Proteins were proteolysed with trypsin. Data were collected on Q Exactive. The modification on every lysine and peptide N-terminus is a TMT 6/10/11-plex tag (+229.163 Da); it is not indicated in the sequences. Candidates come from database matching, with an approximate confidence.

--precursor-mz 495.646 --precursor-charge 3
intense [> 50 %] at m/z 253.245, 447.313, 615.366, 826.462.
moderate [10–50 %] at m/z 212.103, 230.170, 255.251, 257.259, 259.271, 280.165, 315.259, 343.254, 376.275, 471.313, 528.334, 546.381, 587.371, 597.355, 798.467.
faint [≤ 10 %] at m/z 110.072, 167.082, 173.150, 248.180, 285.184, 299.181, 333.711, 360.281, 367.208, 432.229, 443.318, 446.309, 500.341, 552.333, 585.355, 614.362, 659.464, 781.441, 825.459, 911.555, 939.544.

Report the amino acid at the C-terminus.
Lysine, written K.

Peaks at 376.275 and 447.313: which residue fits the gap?
Gap 71.038: alanine (A), residue mass 71.037.

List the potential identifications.
IQGSPNIVAK
Assignment confidence: secure, 99%

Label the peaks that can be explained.
212.103 [internal-PN], 230.170 [whole tag], 315.259 [a1], 343.254 [b1], 376.275 [y1], 443.318 [a2], 447.313 [y2], 471.313 [b2], 500.341 [a3], 528.334 [b3], 546.381 [y3], 587.371 [a4], 597.355 [b4-H2O], 615.366 [b4], 659.464 [y4], 798.467 [a6], 826.462 [b6], 911.555 [a7], 939.544 [b7]

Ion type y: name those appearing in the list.
y1, y2, y3 and y4.

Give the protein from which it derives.
Nuclear transport factor 2A (KIW84_071952, A0A9D4VLY8, Pisum sativum), residues 42 to 51.

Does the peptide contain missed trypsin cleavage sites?
Zero.

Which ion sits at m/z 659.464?
m/z 659.464 is labelled y4, which refers to the last 4 residues (IVAK), charge 1+.